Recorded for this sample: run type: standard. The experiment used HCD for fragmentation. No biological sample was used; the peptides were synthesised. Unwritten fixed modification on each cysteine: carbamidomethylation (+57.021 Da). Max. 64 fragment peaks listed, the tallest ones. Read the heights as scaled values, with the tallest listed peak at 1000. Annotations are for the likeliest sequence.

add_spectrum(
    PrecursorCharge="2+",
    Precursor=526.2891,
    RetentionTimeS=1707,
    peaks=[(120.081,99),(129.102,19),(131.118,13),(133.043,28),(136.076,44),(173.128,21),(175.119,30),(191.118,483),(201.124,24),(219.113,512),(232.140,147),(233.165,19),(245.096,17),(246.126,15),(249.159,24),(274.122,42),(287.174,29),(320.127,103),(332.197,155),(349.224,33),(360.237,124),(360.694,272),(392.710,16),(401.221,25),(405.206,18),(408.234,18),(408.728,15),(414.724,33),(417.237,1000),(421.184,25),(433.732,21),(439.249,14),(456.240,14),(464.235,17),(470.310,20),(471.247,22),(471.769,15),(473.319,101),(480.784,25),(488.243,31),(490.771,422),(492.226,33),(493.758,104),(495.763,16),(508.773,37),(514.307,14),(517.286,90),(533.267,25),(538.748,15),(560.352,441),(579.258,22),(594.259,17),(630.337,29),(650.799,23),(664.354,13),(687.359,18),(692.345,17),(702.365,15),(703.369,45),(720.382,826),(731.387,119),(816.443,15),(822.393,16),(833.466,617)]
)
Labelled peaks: 175.119 is y1 +R | 232.140 is y2 +G | 360.237 is y3 +K | 473.319 is y4 +L | 560.352 is y5 +S | 720.382 is y6 +C | 360.694 is y6^2 | 833.466 is y7 +L | 417.237 is y7^2 | 490.771 is y8^2 +F | 219.113 is b2 +AF | 332.197 is b3 +L | 492.226 is b4 +C | 579.258 is b5 +S | 692.345 is b6 +L | 702.365 is y6-H2O | 816.443 is y7-NH3 | 408.234 is y7-H2O^2 | 408.728 is y7-NH3^2 | 191.118 is a2 | 464.235 is a4 | 517.286 is precursor-H2O^2 | 173.128 is SL-CO internal | 201.124 is SL internal | 246.126 is LC-CO internal | 274.122 is LC internal | 120.081 is imm F | 133.043 is imm C(cam)
Rank 1: AFLCSLKGR (0.99)
Modified residues: only the fixed ones; Theoretical neutral mass: 1050.5644 Da; Error: -0.7 ppm; Explained intensity: 84%; Neutral mass: 1050.564 Da